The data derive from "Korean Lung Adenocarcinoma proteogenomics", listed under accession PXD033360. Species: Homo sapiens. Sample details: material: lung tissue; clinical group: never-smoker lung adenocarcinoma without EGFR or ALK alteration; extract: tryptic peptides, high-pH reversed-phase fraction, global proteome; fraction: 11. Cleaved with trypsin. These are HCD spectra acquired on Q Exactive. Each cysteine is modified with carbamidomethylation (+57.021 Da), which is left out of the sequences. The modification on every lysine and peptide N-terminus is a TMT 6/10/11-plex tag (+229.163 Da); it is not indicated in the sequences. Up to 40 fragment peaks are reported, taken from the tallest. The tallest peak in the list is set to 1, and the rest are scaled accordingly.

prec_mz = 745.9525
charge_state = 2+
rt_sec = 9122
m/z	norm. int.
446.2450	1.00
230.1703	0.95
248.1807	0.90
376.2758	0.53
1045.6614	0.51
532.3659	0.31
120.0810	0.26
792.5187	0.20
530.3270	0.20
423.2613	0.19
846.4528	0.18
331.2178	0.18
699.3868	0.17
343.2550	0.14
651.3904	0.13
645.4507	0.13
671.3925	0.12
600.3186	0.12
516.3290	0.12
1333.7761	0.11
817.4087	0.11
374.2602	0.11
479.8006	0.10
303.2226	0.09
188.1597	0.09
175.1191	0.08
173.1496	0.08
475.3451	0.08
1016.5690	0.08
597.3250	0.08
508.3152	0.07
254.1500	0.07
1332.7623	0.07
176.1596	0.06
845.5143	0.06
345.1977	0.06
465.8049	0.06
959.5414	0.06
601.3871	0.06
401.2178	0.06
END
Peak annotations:
ion	m/z
y1 +K	376.2758
y2 +V	475.3451
y3 +G	532.3659
y4 +I	645.4507
y5 +F	792.5187
y8 +PGV	1045.6614
b1 +T	331.2178
b2 +D	446.2450
b4 +PG	600.3186
b5 +V	699.3868
b6 +F	846.4528
b7 +I	959.5414
b8 +G	1016.5690
a1	303.2226
a5	671.3925
int. PGV	254.1500
int. PGVF	401.2178
imm F	120.0810
cleaved tag	230.1703
Top hit: TDPGVFIGVK (99%)
Calculated monoisotopic mass: 1489.8910 Da
Explained intensity: 64%
From protein: Interleukin-33 (IL33, O95760)
Protein positions: 234-243
Taxon: Homo sapiens
Observed mass: 1489.890 Da